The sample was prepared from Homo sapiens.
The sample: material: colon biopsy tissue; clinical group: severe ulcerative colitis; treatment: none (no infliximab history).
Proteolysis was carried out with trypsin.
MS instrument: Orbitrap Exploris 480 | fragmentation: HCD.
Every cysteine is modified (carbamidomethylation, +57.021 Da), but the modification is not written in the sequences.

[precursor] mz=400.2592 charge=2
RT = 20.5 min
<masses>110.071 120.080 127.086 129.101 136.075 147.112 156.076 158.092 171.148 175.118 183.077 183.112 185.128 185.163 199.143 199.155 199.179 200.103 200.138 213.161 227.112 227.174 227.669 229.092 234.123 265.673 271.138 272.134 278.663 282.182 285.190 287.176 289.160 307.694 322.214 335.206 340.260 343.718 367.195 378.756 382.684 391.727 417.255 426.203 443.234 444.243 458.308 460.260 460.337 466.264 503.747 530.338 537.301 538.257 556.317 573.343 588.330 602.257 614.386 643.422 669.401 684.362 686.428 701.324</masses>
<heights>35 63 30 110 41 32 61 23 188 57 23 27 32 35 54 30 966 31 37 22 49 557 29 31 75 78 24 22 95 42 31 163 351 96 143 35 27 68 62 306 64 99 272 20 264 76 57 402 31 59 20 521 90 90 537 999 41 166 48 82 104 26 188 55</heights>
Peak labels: 175.118 = y(1); 289.160 = y(3); 460.260 = y(4); 573.343 = y(5); 287.176 = y(5)++; 686.428 = y(6); 343.718 = y(6)++; 227.174 = b(2); 340.260 = b(3); 158.092 = y(1)-NH3; 272.134 = y(3)-NH3; 443.234 = y(4)-NH3; 556.317 = y(5)-NH3; 278.663 = y(5)-NH3++; 669.401 = y(6)-NH3; 335.206 = y(6)-NH3++; 199.179 = a(2); 285.190 = internal IK(carb)
Peptide call: LLIK(carb)GGR (confidence 90%)
Mods: carbamylation on K4; Formula: C35H66N12O9; Monoisotopic mass: 798.5076 Da; Precursor error: -4.7 ppm; Explained intensity: 58%; Precursor neutral mass: 798.504 Da